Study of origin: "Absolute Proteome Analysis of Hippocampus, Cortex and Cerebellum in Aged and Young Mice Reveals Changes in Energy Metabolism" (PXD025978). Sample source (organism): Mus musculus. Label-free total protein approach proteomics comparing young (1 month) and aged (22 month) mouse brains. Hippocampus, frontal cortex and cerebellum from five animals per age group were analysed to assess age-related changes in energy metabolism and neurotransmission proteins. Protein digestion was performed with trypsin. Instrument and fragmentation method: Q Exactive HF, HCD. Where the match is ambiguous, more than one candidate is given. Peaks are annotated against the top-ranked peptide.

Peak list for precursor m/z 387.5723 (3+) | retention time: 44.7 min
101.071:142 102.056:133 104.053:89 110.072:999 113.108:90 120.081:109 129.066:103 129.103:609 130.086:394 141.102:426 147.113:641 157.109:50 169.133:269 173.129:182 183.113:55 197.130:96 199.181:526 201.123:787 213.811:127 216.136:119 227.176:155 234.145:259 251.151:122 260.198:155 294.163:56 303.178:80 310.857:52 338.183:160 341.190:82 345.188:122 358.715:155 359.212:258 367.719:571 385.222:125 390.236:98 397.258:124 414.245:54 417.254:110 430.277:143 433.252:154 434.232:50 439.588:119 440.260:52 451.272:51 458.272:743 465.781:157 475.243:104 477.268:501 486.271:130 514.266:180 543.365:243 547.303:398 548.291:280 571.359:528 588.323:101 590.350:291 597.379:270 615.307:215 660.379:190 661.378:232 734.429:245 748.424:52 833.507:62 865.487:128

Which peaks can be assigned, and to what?
y1 at 147.113; y2 at 234.145; y4 at 390.236; y5 at 477.268; y6 at 590.350; b3 at 345.188; b4 at 458.272; b5 at 571.359; y1-H2O at 129.103; y1-NH3 at 130.086; y2-H2O at 216.136; b4-H2O at 440.260; a4 at 430.277; a5 at 543.365

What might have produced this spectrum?
RSTLIISGVSK
Estimated confidence: 0.99
Apparently also in the isolation window: DIRETPVHSLHLK [z=4] - y2 at 260.198; b3 at 385.222; y3 at 397.258; b4 at 514.266; b5 at 615.307; y6 at 734.429